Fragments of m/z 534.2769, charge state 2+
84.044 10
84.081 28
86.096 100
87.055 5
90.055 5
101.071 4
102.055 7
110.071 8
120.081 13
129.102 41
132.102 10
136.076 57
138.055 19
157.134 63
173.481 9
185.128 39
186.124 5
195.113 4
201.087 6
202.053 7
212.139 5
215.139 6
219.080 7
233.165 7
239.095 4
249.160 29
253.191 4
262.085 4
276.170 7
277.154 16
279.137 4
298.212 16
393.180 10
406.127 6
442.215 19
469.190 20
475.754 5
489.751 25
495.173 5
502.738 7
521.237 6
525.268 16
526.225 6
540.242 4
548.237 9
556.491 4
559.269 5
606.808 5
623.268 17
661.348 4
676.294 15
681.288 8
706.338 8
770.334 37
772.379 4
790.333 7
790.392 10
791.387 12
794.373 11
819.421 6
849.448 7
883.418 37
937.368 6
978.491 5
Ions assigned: 90.055 -> y1 +A | 495.173 -> y4 +M[Oxidation]EE | 623.268 -> y5 +K | 770.334 -> y6 +F | 883.418 -> y7 +L | 442.215 -> y7++ | 185.128 -> b2 +AL | 298.212 -> b3 +L | 849.448 -> b7 | 978.491 -> b8 +E | 489.751 -> b8++ | 201.087 -> y2-H2O | 559.269 -> y5-CH4SO | 706.338 -> y6-CH4SO | 819.421 -> y7-CH4SO | 157.134 -> a2 | 525.268 -> prec-H2O++ | 276.170 -> internal FK | 406.127 -> internal M[Oxidation]EE | 84.044 -> Imm-E-H2O | 84.081 -> Imm-K-NH3 | 86.096 -> Imm-L/I | 102.055 -> Imm-E | 120.081 -> Imm-F
ID: ALLFKM[Oxidation]EEA
Confidence: 99%
Not ruled out: none found
Modifications: oxidation on M6
Elemental formula: C48H78N10O15S
Calculated monoisotopic mass: 1066.5369 Da
Error: +2.2 ppm
Matched intensity: 54%
Bond coverage: 6 of 8
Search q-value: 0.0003
Protein match: Splicing factor, arginine/serine-rich 19 (SCAF1, Q9H7N4)
Location: 1108-1116
Residues the ladder does not order: A1-L2, M6-E7

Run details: The sample was obtained from Homo sapiens. Experimental condition: run type: fraction series; strain: SK-N-MC expressing HLA-A*02:01; material: cells; health: Ewing sarcoma; treatment: interferon gamma; dose: 100 IU/mL; time: 24 h; extract: HLA class I peptides (bb7.2 immunoprecipitation); fraction: 4. Digestion protocol: none (no protease). MS/MS on Orbitrap Fusion, fragmentation by HCD.